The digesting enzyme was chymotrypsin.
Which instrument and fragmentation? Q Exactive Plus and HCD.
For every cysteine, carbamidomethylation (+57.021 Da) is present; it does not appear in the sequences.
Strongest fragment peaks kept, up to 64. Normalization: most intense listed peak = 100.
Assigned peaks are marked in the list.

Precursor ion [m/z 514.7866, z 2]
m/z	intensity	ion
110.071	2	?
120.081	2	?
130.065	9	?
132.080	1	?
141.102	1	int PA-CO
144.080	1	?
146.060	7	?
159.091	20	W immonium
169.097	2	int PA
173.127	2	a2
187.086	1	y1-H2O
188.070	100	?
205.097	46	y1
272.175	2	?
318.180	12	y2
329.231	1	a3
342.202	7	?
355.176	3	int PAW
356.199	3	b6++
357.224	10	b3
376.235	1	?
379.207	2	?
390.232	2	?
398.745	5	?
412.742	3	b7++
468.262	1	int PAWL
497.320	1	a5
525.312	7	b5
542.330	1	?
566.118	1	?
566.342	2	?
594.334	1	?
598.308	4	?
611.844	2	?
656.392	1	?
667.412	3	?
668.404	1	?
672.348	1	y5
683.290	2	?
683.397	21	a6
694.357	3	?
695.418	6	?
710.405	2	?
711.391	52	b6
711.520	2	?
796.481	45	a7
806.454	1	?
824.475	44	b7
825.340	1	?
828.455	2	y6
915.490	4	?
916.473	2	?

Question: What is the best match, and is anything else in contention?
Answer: {"ISRPAWLW": "98%"}

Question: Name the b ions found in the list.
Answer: b3, b5, b6 and b7.